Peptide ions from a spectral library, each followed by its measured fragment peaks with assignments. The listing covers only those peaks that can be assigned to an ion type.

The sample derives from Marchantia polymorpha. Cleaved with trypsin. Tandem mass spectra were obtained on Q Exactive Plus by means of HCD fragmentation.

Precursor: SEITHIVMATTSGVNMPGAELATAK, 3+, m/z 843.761
  moz: 104.053 y: 6 annotation: M immonium
  moz: 110.071 y: 3 annotation: H immonium
  moz: 129.102 y: 7 annotation: y1-H2O
  moz: 130.086 y: 3 annotation: y1-NH3
  moz: 147.113 y: 5 annotation: y1
  moz: 157.097 y: 4 annotation: internal GV
  moz: 214.118 y: 4 annotation: internal VN
  moz: 217.081 y: 4 annotation: b2
  moz: 271.140 y: 4 annotation: internal GVN
  moz: 319.196 y: 6 annotation: y3
  moz: 355.160 y: 5 annotation: internal PGAE
  moz: 358.171 y: 3 annotation: internal SGVN
  moz: 390.235 y: 6 annotation: y4
  moz: 429.239 y: 35 annotation: y9(2+)
  moz: 468.242 y: 4 annotation: internal PGAEL
  moz: 494.759 y: 3 annotation: y10(2+)
  moz: 503.318 y: 6 annotation: y5
  moz: 533.272 y: 4 annotation: b10-H2O(2+)
  moz: 539.280 y: 6 annotation: internal PGAELA
  moz: 542.280 y: 4 annotation: b10(2+)
  moz: 568.270 y: 6 annotation: b5
  moz: 583.795 y: 9 annotation: b11-H2O(2+)
  moz: 627.310 y: 5 annotation: b12-H2O(2+)
  moz: 655.821 y: 9 annotation: b13-H2O(2+)
  moz: 681.354 y: 13 annotation: b6
  moz: 760.419 y: 12 annotation: y8
  moz: 780.423 y: 17 annotation: b7
  moz: 836.901 y: 8 annotation: b16(2+)
  moz: 839.468 y: 4 annotation: y9-H2O
  moz: 857.470 y: 100 annotation: y9
  moz: 911.463 y: 13 annotation: b8
  moz: 982.500 y: 18 annotation: b9
  moz: 988.509 y: 13 annotation: y10
  moz: 1065.540 y: 7 annotation: b10-H2O
  moz: 1083.547 y: 7 annotation: b10
  moz: 1085.526 y: 3 annotation: y11-NH3
  moz: 1102.555 y: 24 annotation: y11
  moz: 1148.576 y: 4 annotation: y23-NH3(2+)
  moz: 1258.643 y: 6 annotation: y13
  moz: 1310.636 y: 8 annotation: b13-H2O
  moz: 1328.646 y: 6 annotation: b13
  moz: 1345.676 y: 3 annotation: y14
  moz: 1427.716 y: 3 annotation: b14
  moz: 1541.772 y: 3 annotation: b15
Match probability: 0.99

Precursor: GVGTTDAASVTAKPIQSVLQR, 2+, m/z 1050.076
  moz: 129.102 y: 4 annotation: a2
  moz: 175.119 y: 10 annotation: y1
  moz: 303.177 y: 4 annotation: y2
  moz: 315.167 y: 4 annotation: b4
  moz: 398.208 y: 4 annotation: b5-H2O
  moz: 416.260 y: 6 annotation: y3
  moz: 513.229 y: 5 annotation: b6-H2O
  moz: 515.330 y: 3 annotation: y4
  moz: 531.244 y: 3 annotation: b6
  moz: 584.264 y: 8 annotation: b7-H2O
  moz: 602.284 y: 5 annotation: b7
  moz: 602.355 y: 5 annotation: y5
  moz: 655.305 y: 11 annotation: b8-H2O
  moz: 673.315 y: 8 annotation: b8
  moz: 713.921 y: 6 annotation: y13(2+)
  moz: 730.416 y: 6 annotation: y6
  moz: 742.336 y: 9 annotation: b9-H2O
  moz: 749.440 y: 10 annotation: y14(2+)
  moz: 760.348 y: 6 annotation: b9
  moz: 784.957 y: 22 annotation: y15(2+)
  moz: 841.401 y: 11 annotation: b10-H2O
  moz: 843.503 y: 3 annotation: y7
  moz: 859.419 y: 6 annotation: b10
  moz: 892.995 y: 6 annotation: y17(2+)
  moz: 940.555 y: 100 annotation: y8
  moz: 942.445 y: 4 annotation: b11-H2O
  moz: 960.465 y: 3 annotation: b11
  moz: 972.029 y: 18 annotation: y19(2+)
  moz: 1013.488 y: 5 annotation: b12-H2O
  moz: 1031.504 y: 4 annotation: b12
  moz: 1041.071 y: 23 annotation: precursor-H2O(2+)
  moz: 1068.652 y: 27 annotation: y9
  moz: 1139.688 y: 22 annotation: y10
  moz: 1159.591 y: 9 annotation: b13
  moz: 1240.733 y: 53 annotation: y11
  moz: 1339.806 y: 15 annotation: y12
  moz: 1426.834 y: 30 annotation: y13
  moz: 1497.864 y: 15 annotation: y14
  moz: 1568.920 y: 4 annotation: y15
Match probability: 0.99

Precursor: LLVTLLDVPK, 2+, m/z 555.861
  moz: 129.102 y: 12 annotation: y1-H2O
  moz: 130.086 y: 4 annotation: y1-NH3
  moz: 147.113 y: 12 annotation: y1
  moz: 173.128 y: 6 annotation: internal VT-CO
  moz: 185.164 y: 7 annotation: internal LV-CO
  moz: 187.144 y: 6 annotation: internal TL-CO
  moz: 197.128 y: 4 annotation: internal VP
  moz: 199.180 y: 100 annotation: a2
  moz: 201.123 y: 11 annotation: internal VT
  moz: 213.159 y: 4 annotation: internal LV
  moz: 215.103 y: 6 annotation: internal DV
  moz: 215.138 y: 10 annotation: internal TL
  moz: 226.155 y: 6 annotation: y2-H2O
  moz: 227.175 y: 80 annotation: b2
  moz: 244.165 y: 46 annotation: y2
  moz: 326.243 y: 4 annotation: b3
  moz: 342.201 y: 6 annotation: internal LLD
  moz: 343.233 y: 11 annotation: y3
  moz: 427.294 y: 5 annotation: b4
  moz: 443.250 y: 10 annotation: internal TLLD
  moz: 458.261 y: 7 annotation: y4
  moz: 571.344 y: 14 annotation: y5
  moz: 684.428 y: 18 annotation: y6
  moz: 785.474 y: 45 annotation: y7
  moz: 884.543 y: 54 annotation: y8
  moz: 997.627 y: 6 annotation: y9
Match probability: 0.99

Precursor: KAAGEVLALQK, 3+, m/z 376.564
  moz: 101.071 y: 26 annotation: Q immonium
  moz: 102.055 y: 22 annotation: E immonium
  moz: 129.066 y: 9 annotation: internal AG
  moz: 129.102 y: 63 annotation: y1-H2O
  moz: 130.086 y: 22 annotation: y1-NH3
  moz: 143.081 y: 6 annotation: internal AA
  moz: 147.113 y: 35 annotation: y1
  moz: 157.133 y: 28 annotation: internal LA-CO
  moz: 183.112 y: 5 annotation: b2-NH3
  moz: 185.128 y: 30 annotation: internal LA
  moz: 187.071 y: 7 annotation: internal GE
  moz: 242.150 y: 21 annotation: internal LQ
  moz: 257.160 y: 29 annotation: y2-H2O
  moz: 258.110 y: 11 annotation: internal AGE
  moz: 258.144 y: 47 annotation: y2-NH3
  moz: 271.175 y: 7 annotation: b3
  moz: 275.171 y: 34 annotation: y2
  moz: 286.691 y: 7 annotation: y5(2+)
  moz: 313.186 y: 11 annotation: internal ALQ
  moz: 328.197 y: 14 annotation: b4
  moz: 329.145 y: 9 annotation: internal AAGE
  moz: 357.177 y: 13 annotation: internal AGEV
  moz: 388.255 y: 45 annotation: y3
  moz: 429.248 y: 14 annotation: a5
  moz: 439.232 y: 12 annotation: b5-H2O
  moz: 457.239 y: 87 annotation: b5
  moz: 459.292 y: 100 annotation: y4
  moz: 528.314 y: 25 annotation: a6
  moz: 538.300 y: 11 annotation: b6-H2O
  moz: 556.307 y: 88 annotation: b6
  moz: 572.376 y: 51 annotation: y5
  moz: 669.390 y: 11 annotation: b7
Match probability: 0.99

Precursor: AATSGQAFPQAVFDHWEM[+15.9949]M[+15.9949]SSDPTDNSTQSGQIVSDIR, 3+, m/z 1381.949
  moz: 143.081 y: 11 annotation: b2
  moz: 175.118 y: 27 annotation: y1
  moz: 226.118 y: 11 annotation: b3-H2O
  moz: 244.129 y: 10 annotation: b3
  moz: 257.123 y: 7 annotation: internal GQA
  moz: 273.118 y: 11 annotation: internal SGQ
  moz: 288.202 y: 100 annotation: y2
  moz: 313.149 y: 13 annotation: b4-H2O
  moz: 344.156 y: 11 annotation: internal SGQA
  moz: 370.172 y: 9 annotation: b5-H2O
  moz: 374.167 y: 10 annotation: internal TSGQ
  moz: 388.182 y: 7 annotation: b5
  moz: 403.229 y: 10 annotation: y3
  moz: 490.261 y: 48 annotation: y4
  moz: 498.229 y: 18 annotation: b6-H2O
  moz: 516.242 y: 17 annotation: b6
  moz: 569.266 y: 25 annotation: b7-H2O
  moz: 570.257 y: 11 annotation: b7-NH3
  moz: 587.276 y: 42 annotation: b7
  moz: 589.330 y: 33 annotation: y5
  moz: 702.411 y: 21 annotation: y6
  moz: 706.349 y: 8 annotation: a8
  moz: 716.333 y: 32 annotation: b8-H2O
  moz: 734.345 y: 41 annotation: b8
  moz: 859.416 y: 32 annotation: y16(2+)
  moz: 887.492 y: 26 annotation: y8
  moz: 974.523 y: 34 annotation: y9
  moz: 1102.585 y: 17 annotation: y10
  moz: 1203.631 y: 19 annotation: y11
  moz: 1290.666 y: 14 annotation: y12
  moz: 1404.715 y: 24 annotation: y13
  moz: 1519.726 y: 10 annotation: y14
  moz: 1717.833 y: 47 annotation: y16
Match probability: 0.98